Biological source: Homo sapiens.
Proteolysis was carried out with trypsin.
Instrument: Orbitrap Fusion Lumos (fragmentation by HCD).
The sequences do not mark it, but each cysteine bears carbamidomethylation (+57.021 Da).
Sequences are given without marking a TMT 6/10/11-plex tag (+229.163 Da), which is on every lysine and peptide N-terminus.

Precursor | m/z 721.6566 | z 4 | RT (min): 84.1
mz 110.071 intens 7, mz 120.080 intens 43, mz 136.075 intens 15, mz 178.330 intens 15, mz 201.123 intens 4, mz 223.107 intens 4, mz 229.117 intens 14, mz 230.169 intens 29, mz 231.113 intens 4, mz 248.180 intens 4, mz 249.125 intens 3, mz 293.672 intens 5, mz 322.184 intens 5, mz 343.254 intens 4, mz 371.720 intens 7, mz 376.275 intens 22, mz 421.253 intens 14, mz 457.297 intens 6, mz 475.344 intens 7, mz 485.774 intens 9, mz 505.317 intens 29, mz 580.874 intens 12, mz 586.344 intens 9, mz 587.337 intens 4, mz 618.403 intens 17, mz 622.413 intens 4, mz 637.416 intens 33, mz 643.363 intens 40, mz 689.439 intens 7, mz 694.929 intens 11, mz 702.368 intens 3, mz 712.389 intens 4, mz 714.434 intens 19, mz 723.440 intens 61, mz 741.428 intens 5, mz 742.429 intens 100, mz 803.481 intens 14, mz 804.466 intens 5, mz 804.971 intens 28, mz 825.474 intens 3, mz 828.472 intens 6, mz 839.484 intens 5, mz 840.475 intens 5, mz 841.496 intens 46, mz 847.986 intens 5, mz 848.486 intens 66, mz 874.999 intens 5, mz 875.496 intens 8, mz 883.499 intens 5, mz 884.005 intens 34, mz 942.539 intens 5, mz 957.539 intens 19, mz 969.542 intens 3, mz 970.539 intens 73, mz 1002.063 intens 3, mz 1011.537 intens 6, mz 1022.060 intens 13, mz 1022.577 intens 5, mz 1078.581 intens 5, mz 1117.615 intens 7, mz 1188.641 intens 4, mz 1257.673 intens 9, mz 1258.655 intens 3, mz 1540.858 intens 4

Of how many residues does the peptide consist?
It has 20 residues.

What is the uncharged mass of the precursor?
2882.597 Da, the result of (m/z minus 1.00728) times 4.

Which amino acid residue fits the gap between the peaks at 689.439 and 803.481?
The gap equals 114.042 and corresponds to asparagine (N), which has a residue mass of 114.043.

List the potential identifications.
LNEGVVEFASYGDLKNAIEK
Probability correct: 0.99

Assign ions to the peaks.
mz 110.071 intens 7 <?>, mz 120.080 intens 43 <immonium F>, mz 136.075 intens 15 <immonium Y>, mz 178.330 intens 15 <?>, mz 201.123 intens 4 <internal VE-CO>, mz 223.107 intens 4 <?>, mz 229.117 intens 14 <internal VE>, mz 230.169 intens 29 <cleaved tag>, mz 231.113 intens 4 <?>, mz 248.180 intens 4 <?>, mz 249.125 intens 3 <?>, mz 293.672 intens 5 <?>, mz 322.184 intens 5 <?>, mz 343.254 intens 4 <b1>, mz 371.720 intens 7 <?>, mz 376.275 intens 22 <y1>, mz 421.253 intens 14 <?>, mz 457.297 intens 6 <b2>, mz 475.344 intens 7 <?>, mz 485.774 intens 9 <?>, mz 505.317 intens 29 <y2>, mz 580.874 intens 12 <y6²⁺>, mz 586.344 intens 9 <b3>, mz 587.337 intens 4 <?>, mz 618.403 intens 17 <y3>, mz 622.413 intens 4 <?>, mz 637.416 intens 33 <y7²⁺>, mz 643.363 intens 40 <b4>, mz 689.439 intens 7 <y4>, mz 694.929 intens 11 <y8²⁺>, mz 702.368 intens 3 <?>, mz 712.389 intens 4 <?>, mz 714.434 intens 19 <y9-H2O²⁺>, mz 723.440 intens 61 <y9²⁺>, mz 741.428 intens 5 <?>, mz 742.429 intens 100 <b5>, mz 803.481 intens 14 <y5>, mz 804.466 intens 5 <?>, mz 804.971 intens 28 <y10²⁺>, mz 825.474 intens 3 <?>, mz 828.472 intens 6 <?>, mz 839.484 intens 5 <y11-H2O²⁺>, mz 840.475 intens 5 <?>, mz 841.496 intens 46 <b6>, mz 847.986 intens 5 <?>, mz 848.486 intens 66 <y11²⁺>, mz 874.999 intens 5 <y12-H2O²⁺>, mz 875.496 intens 8 <y12-NH3²⁺>, mz 883.499 intens 5 <?>, mz 884.005 intens 34 <y12²⁺>, mz 942.539 intens 5 <a7>, mz 957.539 intens 19 <y13²⁺>, mz 969.542 intens 3 <?>, mz 970.539 intens 73 <b7>, mz 1002.063 intens 3 <?>, mz 1011.537 intens 6 <?>, mz 1022.060 intens 13 <y14²⁺>, mz 1022.577 intens 5 <?>, mz 1078.581 intens 5 <?>, mz 1117.615 intens 7 <b8>, mz 1188.641 intens 4 <b9>, mz 1257.673 intens 9 <b10-H2O>, mz 1258.655 intens 3 <b10-NH3>, mz 1540.858 intens 4 <?>

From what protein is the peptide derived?
Serine/arginine-rich splicing factor 5 (SRSF5, Q13243), residues 144 to 163.

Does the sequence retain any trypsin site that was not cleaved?
The count is 1, after K15.

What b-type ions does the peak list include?
b1, b2, b3, b4, b5, b6, b7, b8 and b9.